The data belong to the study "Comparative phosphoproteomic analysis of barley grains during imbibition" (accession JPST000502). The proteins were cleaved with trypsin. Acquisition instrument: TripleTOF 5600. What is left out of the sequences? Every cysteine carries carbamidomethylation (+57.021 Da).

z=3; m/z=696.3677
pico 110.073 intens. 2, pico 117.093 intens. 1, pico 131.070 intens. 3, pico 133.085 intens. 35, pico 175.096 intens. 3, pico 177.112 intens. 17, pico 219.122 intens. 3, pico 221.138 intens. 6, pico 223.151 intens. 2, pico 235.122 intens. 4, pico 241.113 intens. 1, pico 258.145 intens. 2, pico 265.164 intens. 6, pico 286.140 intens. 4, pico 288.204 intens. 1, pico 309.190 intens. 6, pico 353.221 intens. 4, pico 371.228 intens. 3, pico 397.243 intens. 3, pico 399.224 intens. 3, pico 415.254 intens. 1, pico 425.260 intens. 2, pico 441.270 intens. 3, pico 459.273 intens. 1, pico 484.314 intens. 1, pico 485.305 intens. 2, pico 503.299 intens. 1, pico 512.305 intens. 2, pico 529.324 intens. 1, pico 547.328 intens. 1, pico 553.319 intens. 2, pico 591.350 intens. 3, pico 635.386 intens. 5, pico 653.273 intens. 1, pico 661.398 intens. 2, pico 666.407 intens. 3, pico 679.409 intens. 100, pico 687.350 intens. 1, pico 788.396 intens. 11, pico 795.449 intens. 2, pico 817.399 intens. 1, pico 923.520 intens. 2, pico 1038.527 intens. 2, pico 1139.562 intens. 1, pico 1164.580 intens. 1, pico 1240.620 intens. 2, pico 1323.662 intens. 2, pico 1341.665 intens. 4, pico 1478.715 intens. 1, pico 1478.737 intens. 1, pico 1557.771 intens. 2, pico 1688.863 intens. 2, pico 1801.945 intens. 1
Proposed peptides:
1. N(+0.98)GLLLPHTTTDQELQHLR: 0.95
PTMs: deamidation on N1
Formula: C90H147N27O30
Error: +0.3 ppm
Matched intensity: 23%
Bonds covered: 14 of 17
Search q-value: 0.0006
Order taken from the database: N1-L3, L17-R18
Fragment assignments:
  110.073 immonium H
  258.145 a3
  286.140 b3
  288.204 y2
  371.228 a4
  399.224 b4
  425.260 y3
  484.314 a5
  512.305 b5
  553.319 y4
  591.350 b6-H2O
  666.407 y5
  788.396 y13 2+
  795.449 y6
  923.520 y7
  1038.527 y8
  1139.562 y9
  1164.580 b11
  1240.620 y10
  1323.662 y11-H2O
  1341.665 y11
  1478.737 y12
  1557.771 y13-H2O
  1688.863 y14
  1801.945 y15